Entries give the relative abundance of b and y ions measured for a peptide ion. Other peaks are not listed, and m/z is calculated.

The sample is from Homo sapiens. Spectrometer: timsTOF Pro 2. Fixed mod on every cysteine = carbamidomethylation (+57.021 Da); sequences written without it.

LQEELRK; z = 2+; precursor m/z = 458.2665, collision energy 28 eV
242.150|13.4 "b2"
303.214|36.3 "y2"
371.193|39.1 "b3"
416.298|14.0 "y3"
500.235|16.8 "b4"
545.341|58.1 "y4"
674.383|100.0 "y5"
802.442|73.2 "y6"

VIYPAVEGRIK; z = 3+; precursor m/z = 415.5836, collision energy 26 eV
376.223|24.2 "b3"
416.298|79.1 "y3"
435.264|79.1 "y8(2+)"
473.319|93.4 "y4"
516.795|59.3 "y9(2+)"
573.338|68.1 "y10(2+)"
602.362|34.1 "y5"
701.430|100.0 "y6"
772.468|67.0 "y7"
869.520|53.9 "y8"

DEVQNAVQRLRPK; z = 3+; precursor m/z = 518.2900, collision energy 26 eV
244.166|10.8 "y2"
245.077|37.0 "b2"
344.145|21.1 "b3"
399.259|16.1 "y6(2+)"
400.267|13.3 "y3"
448.793|21.1 "y7(2+)"
472.204|8.4 "b4"
484.312|25.8 "y8(2+)"
513.351|4.7 "y4"
541.333|100.0 "y9(2+)"
586.247|15.1 "b5"
605.362|46.6 "y10(2+)"
654.897|41.9 "y11(2+)"
655.352|16.6 "b11(2+)"
657.284|8.2 "b6"
669.452|5.3 "y5"
719.418|15.3 "y12(2+)"
756.352|6.1 "b7"
797.510|8.2 "y6"
967.616|8.4 "y8"
1081.659|4.5 "y9"

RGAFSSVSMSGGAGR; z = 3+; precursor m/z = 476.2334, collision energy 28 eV
232.140|18.9 "y2"
285.167|8.7 "b3"
360.199|9.1 "y4"
396.704|12.7 "b8(2+)"
417.220|18.6 "y5"
432.235|8.1 "b4"
462.224|9.5 "b9(2+)"
504.252|100.0 "y6"
519.267|11.6 "b5"
606.299|90.5 "b6"
607.285|8.0 "y13(2+)"
635.293|69.0 "y7"
705.368|18.2 "b7"
722.325|71.6 "y8"
792.400|40.1 "b8"
821.393|15.7 "y9"
908.425|8.0 "y10"
923.440|3.9 "b9"
1010.472|8.1 "b10"

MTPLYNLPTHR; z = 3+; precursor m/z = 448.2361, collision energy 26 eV
507.280|84.3 "y8(2+)"
510.278|53.9 "y4"
555.806|53.9 "y9(2+)"
606.330|87.3 "y10(2+)"
623.362|72.6 "y5"
720.339|52.0 "b6"
737.405|100.0 "y6"
900.469|88.2 "y7"
1013.553|55.9 "y8"
1110.605|56.9 "y9"

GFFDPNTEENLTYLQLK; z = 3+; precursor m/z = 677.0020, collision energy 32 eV
205.097|76.4 "b2"
352.166|26.0 "b3"
388.255|33.3 "y3"
467.193|17.6 "b4"
501.340|37.0 "y4"
664.403|41.2 "y5"
676.359|66.1 "y11(2+)"
678.288|13.9 "b6"
765.451|66.7 "y6"
779.336|54.0 "b7"
781.907|74.6 "y13(2+)"
839.420|43.0 "y14(2+)"
878.535|30.9 "y7"
908.378|66.1 "b8"
992.578|30.9 "y8"
1121.620|100.0 "y9"
1151.464|32.1 "b10"
1250.663|29.1 "y10"
1264.548|29.7 "b11"
1351.710|37.6 "y11"
1677.833|30.9 "y14"

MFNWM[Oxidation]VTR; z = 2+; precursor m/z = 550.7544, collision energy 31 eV
279.116|44.4 "b2"
375.235|22.8 "y3"
393.159|38.9 "b3"
522.270|57.8 "y4"
708.350|100.0 "y5"
822.393|76.7 "y6"
969.461|37.2 "y7"

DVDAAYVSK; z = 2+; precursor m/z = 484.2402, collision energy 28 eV
333.213|42.2 "y3"
496.277|49.8 "y4"
567.314|14.4 "y5"
638.351|59.2 "y6"
753.378|100.0 "y7"

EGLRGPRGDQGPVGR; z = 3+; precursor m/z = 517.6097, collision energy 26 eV
383.720|54.8 "b7(2+)"
428.262|46.9 "y4"
469.744|80.9 "b9(2+)"
485.283|33.0 "y5"
513.278|49.6 "b5"
533.773|96.5 "b10(2+)"
548.286|64.4 "y11(2+)"
562.284|51.3 "b11(2+)"
610.810|50.4 "b12(2+)"
613.342|100.0 "y6"
660.344|74.8 "b13(2+)"
785.390|20.0 "y8"
1038.544|36.5 "y10"

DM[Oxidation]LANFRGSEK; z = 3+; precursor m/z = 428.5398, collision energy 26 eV
376.154|56.5 "b3"
419.214|40.7 "y7(2+)"
420.209|72.2 "y4"
447.191|22.2 "b4"
454.733|74.1 "y8(2+)"
511.275|97.2 "y9(2+)"
561.234|100.0 "b5"
576.310|25.9 "y5"
723.378|50.9 "y6"
837.421|76.9 "y7"
908.458|80.6 "y8"

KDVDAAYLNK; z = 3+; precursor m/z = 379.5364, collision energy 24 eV
244.129|71.7 "b2"
343.198|27.4 "b3"
374.240|100.0 "y3"
458.225|69.8 "b4"
529.262|50.9 "b5"
537.303|96.2 "y4"
600.299|37.7 "b6"
608.340|37.7 "y5"

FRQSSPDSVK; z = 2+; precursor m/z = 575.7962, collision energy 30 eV
246.181|54.5 "y2"
304.177|32.7 "b2"
333.213|57.3 "y3"
448.240|60.9 "y4"
519.267|50.9 "b4"
545.293|50.0 "y5"
606.299|68.2 "b5"
719.357|58.2 "y7"
818.379|100.0 "b7"
847.416|20.9 "y8"
905.411|53.6 "b8"
1003.517|38.2 "y9"
1004.480|30.0 "b9"

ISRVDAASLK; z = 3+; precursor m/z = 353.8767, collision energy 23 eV
209.637|3.3 "y4(2+)"
260.197|6.5 "y2"
347.229|2.5 "y3"
352.203|4.3 "y7(2+)"
357.224|3.9 "b3"
418.266|8.8 "y4"
430.253|8.4 "y8(2+)"
456.293|2.3 "b4"
473.769|100.0 "y9(2+)"
489.303|6.5 "y5"
571.320|11.9 "b5"
604.330|15.1 "y6"
642.357|11.1 "b6"
703.398|7.3 "y7"
713.394|7.2 "b7"
800.426|19.1 "b8"
859.500|1.6 "y8"

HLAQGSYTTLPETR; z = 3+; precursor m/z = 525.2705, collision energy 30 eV
251.150|25.1 "b2"
276.167|12.5 "y2"
322.187|20.0 "b3"
405.209|18.3 "y3"
409.224|9.8 "y7(2+)"
450.246|8.9 "b4"
502.262|100.0 "y4"
507.267|8.9 "b5"
594.299|32.3 "b6"
615.346|23.4 "y5"
716.394|35.7 "y6"
757.363|16.6 "b7"
817.441|14.4 "y7"
858.410|1.9 "b8"
959.458|14.7 "b9"
980.505|4.5 "y8"
1072.542|11.0 "b10"